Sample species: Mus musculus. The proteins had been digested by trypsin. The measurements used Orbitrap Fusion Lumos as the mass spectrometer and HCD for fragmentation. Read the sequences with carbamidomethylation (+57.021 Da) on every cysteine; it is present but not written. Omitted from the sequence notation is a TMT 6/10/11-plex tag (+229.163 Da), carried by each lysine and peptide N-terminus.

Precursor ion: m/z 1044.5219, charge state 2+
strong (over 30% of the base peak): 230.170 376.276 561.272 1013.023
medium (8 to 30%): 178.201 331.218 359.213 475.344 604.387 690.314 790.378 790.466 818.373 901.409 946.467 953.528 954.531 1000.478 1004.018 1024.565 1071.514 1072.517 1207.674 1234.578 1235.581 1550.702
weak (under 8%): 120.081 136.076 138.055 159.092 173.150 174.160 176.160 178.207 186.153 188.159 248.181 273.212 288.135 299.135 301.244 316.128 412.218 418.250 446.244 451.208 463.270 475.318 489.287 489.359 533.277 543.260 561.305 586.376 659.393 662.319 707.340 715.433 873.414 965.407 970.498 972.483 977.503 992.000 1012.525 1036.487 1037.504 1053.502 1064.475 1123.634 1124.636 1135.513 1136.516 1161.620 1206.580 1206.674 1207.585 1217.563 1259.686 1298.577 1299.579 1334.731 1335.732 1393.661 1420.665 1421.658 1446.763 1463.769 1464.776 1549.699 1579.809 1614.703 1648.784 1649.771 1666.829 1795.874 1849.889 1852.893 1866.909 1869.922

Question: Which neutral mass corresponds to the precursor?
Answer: 2087.029 Da; that is (m/z − 1.00728) times 2.

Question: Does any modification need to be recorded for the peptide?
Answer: Yes, the peptide bears oxidation on M6.

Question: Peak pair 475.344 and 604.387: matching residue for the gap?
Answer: The spacing of 129.043 matches glutamate (E), whose residue mass is 129.043.

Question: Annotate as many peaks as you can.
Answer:
y1 +K 376.276
y2 +V 475.344
y3 +E 604.387
y4 +W 790.466
y5 +Y 953.528
y6 +A 1024.565
y7 +V 1123.634
b1 +E 359.213
b2 +S 446.244
b3 +D 561.272
b4 +E 690.314
b5 +Q 818.373
b6 +M(ox) 965.407
b7 +V 1064.475
b8 +A 1135.513
b9 +Y 1298.577
y3-18 586.376
y8-64 1206.674
y9-64 1334.731
y10-64 1463.769
b3-18 543.260
b6-64 901.409
b7-64 1000.478
b8-64 1071.514
b9-64 1234.578
b10-64 1420.665
b11-64 1549.699
a1 331.218
a2 418.250
a3 533.277
a4 662.319
a5 790.378
a7 1036.487
prec-64(2+) 1012.525
Imm-Y 136.076
Imm-W 159.092
whole tag 230.170
y5+i 954.531
b8-64+i 1072.517
y7+i 1124.636
b8+i 1136.516
b9-64+i 1235.581
b9+i 1299.579

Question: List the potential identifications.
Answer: ESDEQM(ox)VAYWEVK - 0.99

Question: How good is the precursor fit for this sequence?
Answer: That is an error of +0.3 ppm, since the calculated m/z is 1044.5216.

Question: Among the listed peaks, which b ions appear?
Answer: b1, b2, b3, b4, b5, b6, b7, b8 and b9.